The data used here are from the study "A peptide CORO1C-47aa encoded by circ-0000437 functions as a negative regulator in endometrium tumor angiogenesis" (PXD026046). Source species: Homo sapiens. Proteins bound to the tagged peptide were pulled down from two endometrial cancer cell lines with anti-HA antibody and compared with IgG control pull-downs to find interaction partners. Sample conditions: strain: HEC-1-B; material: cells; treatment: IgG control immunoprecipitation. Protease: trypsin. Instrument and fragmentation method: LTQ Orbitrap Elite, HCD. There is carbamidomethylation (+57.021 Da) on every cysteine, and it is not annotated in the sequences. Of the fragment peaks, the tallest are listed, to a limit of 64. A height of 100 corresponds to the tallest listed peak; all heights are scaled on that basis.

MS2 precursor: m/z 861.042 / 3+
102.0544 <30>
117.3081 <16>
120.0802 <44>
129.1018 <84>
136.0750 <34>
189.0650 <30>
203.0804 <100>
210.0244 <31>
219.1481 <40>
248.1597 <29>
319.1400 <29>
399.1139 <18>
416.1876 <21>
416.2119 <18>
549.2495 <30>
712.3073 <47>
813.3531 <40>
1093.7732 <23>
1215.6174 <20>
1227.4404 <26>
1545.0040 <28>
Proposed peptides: none found